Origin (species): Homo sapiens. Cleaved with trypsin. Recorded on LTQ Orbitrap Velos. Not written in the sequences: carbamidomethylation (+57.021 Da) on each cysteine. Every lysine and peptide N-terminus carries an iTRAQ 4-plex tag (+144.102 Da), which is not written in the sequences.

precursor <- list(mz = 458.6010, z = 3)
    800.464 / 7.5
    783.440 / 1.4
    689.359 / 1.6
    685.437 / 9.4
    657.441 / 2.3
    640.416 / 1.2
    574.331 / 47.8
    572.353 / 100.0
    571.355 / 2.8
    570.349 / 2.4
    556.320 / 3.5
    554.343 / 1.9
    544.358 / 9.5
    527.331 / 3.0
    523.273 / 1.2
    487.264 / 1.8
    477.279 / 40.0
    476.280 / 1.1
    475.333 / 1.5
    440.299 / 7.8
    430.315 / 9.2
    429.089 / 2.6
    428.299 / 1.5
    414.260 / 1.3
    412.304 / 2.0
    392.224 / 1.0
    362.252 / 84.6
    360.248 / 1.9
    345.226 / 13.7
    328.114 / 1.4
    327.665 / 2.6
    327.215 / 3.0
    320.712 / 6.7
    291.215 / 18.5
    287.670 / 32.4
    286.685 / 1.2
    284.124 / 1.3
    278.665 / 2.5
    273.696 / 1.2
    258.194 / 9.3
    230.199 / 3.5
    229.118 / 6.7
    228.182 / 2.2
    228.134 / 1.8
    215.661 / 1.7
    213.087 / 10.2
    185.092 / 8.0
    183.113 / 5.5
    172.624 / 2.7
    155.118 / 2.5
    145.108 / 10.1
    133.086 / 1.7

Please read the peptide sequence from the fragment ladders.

Converting the precursor at m/z 458.6010 (3+) to neutral mass gives 1372.781 Da.

From the C-terminus, the y series, with water plus one proton (19.018) as its origin:
y1 291.215: +272.197 = K(+144.10)
y2 362.252: +71.037 = A
y3 477.279: +115.027 = D
y4 574.331: +97.052 = P
y5 689.359: +115.028 = D
From the final y ion to the whole peptide (MH+): 684.43 = a stretch that the mass alone does not identify

b series, read from the N-terminus, beginning at a proton (1.007):
b1 258.194: +257.187 = L/I with the terminal +144.10
b2 345.226: +87.032 = S
b4 572.353: +227.127 = perhaps A + R, or L/I + N, or Q + V (order unknown)
b5 685.437: +113.084 = L/I
b6 800.464: +115.027 = D

That gives LS[227.127]LDPDAK; these steps do not settle the rest. L is written for L/I.

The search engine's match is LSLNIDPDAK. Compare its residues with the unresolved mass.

227.127 Da is LN, whose residues add up to 227.127.
Peptide mass: 1372.781 Da (calculated).

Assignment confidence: 99%
Peak assignments: [(291.22, "y1 +K"), (362.25, "y2 +A"), (477.28, "y3 +D"), (574.33, "y4 +P"), (287.67, "y4++"), (689.36, "y5 +D"), (258.19, "b1 +L"), (345.23, "b2 +S"), (572.35, "b4 +LN"), (685.44, "b5 +I"), (800.46, "b6 +D"), (556.32, "y4-H2O"), (278.67, "y4-H2O++"), (327.22, "b2-H2O"), (440.30, "b3-H2O"), (554.34, "b4-H2O"), (783.44, "b6-NH3"), (230.20, "a1"), (430.32, "a3"), (544.36, "a4"), (657.44, "a5"), (185.09, "int(DP-CO)"), (213.09, "int(DP)"), (228.13, "int(LN)"), (229.12, "int(ID)"), (284.12, "int(PDA)"), (328.11, "int(DPD)"), (145.11, "tag ion")]